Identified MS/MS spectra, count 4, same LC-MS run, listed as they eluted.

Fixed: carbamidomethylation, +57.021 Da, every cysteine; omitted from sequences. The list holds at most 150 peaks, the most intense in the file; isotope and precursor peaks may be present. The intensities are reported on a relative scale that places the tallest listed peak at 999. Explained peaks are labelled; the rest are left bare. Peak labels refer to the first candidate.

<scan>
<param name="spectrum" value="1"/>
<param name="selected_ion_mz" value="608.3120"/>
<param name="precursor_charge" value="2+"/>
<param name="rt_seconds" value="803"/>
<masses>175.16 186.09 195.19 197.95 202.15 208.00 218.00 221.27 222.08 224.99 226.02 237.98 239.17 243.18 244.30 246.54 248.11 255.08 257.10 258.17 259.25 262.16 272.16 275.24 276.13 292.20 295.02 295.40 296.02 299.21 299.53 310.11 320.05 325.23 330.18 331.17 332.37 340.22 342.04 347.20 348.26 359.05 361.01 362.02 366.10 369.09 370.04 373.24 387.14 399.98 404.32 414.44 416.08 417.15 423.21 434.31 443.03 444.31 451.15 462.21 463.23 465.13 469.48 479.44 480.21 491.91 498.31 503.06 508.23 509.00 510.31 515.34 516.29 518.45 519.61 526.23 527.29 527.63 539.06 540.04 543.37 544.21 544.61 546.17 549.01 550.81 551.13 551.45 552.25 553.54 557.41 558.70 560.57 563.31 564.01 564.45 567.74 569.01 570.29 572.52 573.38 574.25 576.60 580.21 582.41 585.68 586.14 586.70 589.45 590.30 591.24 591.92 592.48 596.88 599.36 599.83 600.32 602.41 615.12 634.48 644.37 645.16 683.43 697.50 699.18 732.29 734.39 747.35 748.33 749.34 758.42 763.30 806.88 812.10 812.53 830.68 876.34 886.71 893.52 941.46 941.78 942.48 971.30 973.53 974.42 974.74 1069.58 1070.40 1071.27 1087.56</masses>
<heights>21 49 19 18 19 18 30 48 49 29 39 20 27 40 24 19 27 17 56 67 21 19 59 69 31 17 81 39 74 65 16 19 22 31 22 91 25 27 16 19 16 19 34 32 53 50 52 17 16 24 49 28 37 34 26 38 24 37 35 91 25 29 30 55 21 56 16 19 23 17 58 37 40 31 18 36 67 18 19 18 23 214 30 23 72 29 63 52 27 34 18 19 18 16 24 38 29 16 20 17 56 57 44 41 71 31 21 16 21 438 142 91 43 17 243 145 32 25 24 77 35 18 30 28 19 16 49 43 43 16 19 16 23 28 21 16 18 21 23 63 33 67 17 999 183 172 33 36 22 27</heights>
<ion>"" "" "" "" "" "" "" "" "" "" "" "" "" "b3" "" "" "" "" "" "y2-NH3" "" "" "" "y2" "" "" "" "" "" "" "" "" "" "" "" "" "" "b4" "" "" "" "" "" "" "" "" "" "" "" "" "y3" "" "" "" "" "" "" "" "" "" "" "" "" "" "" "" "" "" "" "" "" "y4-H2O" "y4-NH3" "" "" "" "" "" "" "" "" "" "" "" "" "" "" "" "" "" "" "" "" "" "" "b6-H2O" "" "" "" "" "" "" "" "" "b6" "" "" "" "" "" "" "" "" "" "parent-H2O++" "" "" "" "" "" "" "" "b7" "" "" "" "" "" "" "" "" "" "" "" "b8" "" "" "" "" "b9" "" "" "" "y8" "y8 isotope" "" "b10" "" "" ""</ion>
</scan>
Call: GGKPELTEEQK (very strong)
Order taken from the database: G1-K3, E5-L6

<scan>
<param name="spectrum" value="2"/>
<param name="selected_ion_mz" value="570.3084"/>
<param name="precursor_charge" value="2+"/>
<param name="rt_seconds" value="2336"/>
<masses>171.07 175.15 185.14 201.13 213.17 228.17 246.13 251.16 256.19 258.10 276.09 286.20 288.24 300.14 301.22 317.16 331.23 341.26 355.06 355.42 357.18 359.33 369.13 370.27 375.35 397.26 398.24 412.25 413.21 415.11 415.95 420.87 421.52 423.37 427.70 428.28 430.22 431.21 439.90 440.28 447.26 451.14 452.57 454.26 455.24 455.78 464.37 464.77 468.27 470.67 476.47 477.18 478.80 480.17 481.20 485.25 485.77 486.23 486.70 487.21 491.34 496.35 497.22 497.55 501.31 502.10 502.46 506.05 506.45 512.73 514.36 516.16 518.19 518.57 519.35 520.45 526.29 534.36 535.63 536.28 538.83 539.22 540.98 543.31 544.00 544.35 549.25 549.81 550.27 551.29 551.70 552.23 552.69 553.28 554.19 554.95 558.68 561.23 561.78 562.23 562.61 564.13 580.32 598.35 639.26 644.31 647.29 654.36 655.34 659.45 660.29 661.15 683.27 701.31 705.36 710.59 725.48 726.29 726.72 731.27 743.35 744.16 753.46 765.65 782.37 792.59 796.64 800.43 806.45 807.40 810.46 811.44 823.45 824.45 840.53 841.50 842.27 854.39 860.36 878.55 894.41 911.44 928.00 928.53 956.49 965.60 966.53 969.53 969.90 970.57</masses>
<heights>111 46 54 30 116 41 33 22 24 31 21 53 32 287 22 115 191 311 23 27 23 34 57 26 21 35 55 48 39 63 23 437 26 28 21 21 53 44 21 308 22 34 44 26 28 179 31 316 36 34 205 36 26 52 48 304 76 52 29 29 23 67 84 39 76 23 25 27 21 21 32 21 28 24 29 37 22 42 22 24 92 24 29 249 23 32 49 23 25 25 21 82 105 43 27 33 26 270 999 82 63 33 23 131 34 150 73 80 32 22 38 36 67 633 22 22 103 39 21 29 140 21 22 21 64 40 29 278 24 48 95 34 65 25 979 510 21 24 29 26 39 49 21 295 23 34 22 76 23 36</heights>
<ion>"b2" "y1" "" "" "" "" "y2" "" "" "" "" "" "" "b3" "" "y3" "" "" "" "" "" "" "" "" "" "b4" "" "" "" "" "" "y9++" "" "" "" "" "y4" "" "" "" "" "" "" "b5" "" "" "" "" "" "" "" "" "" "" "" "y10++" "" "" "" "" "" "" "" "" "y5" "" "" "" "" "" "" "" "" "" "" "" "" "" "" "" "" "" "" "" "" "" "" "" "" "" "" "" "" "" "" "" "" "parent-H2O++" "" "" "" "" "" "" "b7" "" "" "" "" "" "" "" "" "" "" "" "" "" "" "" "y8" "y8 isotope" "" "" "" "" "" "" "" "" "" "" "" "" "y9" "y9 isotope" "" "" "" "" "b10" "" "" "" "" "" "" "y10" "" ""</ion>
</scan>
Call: AVEPGNAALAAR (very strong)
Order taken from the database: A1-V2, N6-A7

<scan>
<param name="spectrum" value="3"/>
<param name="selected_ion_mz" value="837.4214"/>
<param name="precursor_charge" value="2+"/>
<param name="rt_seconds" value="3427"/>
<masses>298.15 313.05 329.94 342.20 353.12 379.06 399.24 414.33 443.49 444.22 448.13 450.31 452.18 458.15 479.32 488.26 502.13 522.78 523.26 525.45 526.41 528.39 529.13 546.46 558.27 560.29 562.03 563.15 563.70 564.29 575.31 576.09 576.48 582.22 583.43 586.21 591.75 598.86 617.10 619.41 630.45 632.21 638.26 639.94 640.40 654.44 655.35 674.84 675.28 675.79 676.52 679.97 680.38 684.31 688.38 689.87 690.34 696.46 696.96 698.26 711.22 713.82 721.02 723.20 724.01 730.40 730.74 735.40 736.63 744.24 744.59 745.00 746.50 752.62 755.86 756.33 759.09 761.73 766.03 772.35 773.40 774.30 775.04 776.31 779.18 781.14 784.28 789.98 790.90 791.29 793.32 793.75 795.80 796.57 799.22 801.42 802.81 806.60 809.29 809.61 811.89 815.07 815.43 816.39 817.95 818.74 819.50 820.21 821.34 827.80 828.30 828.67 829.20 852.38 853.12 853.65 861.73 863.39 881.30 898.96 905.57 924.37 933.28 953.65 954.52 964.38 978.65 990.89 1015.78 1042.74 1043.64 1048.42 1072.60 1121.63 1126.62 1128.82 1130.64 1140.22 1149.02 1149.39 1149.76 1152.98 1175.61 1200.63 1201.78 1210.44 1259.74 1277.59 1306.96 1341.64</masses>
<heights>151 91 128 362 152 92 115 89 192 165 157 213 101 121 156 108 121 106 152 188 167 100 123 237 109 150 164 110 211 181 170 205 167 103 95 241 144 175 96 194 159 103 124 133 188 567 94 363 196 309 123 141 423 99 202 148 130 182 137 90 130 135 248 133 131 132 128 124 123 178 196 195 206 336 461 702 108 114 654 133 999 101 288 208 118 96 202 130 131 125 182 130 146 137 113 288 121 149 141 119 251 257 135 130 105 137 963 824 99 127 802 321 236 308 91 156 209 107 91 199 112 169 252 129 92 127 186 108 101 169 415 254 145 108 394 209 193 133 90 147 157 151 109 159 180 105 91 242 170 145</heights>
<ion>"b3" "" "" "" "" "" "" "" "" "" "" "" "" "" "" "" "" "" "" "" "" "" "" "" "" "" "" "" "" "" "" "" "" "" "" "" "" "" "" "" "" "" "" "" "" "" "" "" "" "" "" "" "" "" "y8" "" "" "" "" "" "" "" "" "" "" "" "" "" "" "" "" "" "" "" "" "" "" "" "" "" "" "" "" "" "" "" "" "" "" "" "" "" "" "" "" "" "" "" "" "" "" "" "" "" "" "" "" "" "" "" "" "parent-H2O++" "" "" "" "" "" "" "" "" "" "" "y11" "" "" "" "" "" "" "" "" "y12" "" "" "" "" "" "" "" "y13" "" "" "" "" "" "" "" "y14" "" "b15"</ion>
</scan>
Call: VPTVQTDSSAAAAAATGR (very strong)
Order taken from the database: V1-T3, S8-A10, T16-R18

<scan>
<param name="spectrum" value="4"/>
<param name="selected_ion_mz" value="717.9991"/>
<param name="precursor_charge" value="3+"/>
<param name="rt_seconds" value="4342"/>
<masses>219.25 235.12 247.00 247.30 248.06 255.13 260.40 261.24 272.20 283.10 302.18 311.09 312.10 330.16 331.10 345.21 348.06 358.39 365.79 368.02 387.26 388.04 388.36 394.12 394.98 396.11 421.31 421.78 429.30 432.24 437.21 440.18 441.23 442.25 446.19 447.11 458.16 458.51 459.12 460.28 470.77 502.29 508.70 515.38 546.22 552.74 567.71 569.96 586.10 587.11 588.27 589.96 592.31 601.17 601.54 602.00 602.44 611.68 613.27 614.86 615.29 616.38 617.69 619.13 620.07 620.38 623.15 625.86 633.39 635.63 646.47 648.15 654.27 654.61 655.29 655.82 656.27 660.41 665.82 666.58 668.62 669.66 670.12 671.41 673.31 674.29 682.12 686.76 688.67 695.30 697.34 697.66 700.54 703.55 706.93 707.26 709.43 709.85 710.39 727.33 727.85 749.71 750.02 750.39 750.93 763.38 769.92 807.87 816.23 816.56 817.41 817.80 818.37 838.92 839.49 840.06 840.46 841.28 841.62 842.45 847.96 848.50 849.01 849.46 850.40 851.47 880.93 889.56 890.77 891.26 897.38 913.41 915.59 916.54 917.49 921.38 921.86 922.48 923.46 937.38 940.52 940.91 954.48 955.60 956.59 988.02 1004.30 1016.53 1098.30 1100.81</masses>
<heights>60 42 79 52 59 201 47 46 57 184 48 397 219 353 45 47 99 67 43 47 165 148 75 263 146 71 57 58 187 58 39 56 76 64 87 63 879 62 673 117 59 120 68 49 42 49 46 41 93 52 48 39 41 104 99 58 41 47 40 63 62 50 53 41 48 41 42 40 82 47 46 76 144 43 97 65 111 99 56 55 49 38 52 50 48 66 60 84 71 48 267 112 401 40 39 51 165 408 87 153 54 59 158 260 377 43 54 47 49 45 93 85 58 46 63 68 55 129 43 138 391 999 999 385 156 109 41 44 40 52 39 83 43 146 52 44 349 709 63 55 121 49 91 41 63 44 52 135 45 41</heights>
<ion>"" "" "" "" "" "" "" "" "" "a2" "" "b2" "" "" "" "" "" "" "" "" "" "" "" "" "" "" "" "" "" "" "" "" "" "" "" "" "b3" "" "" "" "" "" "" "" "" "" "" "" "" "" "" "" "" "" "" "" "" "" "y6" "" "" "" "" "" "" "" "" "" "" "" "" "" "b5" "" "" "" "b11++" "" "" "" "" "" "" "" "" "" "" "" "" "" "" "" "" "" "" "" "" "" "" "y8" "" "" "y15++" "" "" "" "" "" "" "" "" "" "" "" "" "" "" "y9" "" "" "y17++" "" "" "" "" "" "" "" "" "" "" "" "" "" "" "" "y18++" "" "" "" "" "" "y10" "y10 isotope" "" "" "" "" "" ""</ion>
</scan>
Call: M[Oxidation]YM[Oxidation]PVPSFNVINGGSHAGNK (strong)
Order taken from the database: M1-Y2, P4-V5, P6-V10, S15-K20

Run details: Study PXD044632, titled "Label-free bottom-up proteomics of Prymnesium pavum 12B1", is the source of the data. Source species: Prymnesium parvum. Digestion protease: trypsin. Acquisition details: instrument Orbitrap Fusion, fragmentation CID. The fragment scans are low resolution (about ±0.5 m/z).